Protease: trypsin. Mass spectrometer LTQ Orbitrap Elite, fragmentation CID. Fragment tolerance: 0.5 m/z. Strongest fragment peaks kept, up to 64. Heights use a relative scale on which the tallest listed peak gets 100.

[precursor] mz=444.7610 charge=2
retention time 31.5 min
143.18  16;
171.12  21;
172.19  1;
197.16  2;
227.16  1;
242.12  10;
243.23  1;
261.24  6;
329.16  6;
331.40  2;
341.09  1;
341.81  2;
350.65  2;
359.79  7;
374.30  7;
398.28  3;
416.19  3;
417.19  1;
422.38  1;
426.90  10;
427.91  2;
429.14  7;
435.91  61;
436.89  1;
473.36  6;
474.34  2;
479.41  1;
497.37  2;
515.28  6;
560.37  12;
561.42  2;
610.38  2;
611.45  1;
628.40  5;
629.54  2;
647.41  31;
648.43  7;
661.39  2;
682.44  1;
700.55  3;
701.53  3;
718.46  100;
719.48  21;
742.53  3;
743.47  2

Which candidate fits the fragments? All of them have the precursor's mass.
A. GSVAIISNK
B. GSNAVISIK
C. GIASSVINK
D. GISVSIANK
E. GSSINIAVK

Answer: C
Matching the b and y ions to the spectrum gives 5 for A, 4 for B, 14 for C, 7 for D and 3 for E.

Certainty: secure, 99%
Assigned peaks: {"261.24": "y(2)", "374.30": "y(3)", "473.36": "y(4)", "560.37": "y(5)", "647.41": "y(6)", "718.46": "y(7)", "359.79": "y(7)++", "171.12": "b(2)", "242.12": "b(3)", "329.16": "b(4)", "515.28": "b(6)", "628.40": "b(7)", "742.53": "b(8)", "700.55": "y(7)-H2O", "398.28": "b(5)-H2O", "497.37": "b(6)-H2O", "610.38": "b(7)-H2O", "143.18": "a(2)", "435.91": "precursor-H2O++", "474.34": "y(4) isotope", "561.42": "y(5) isotope", "648.43": "y(6) isotope", "719.48": "y(7) isotope", "743.47": "b(8) isotope"}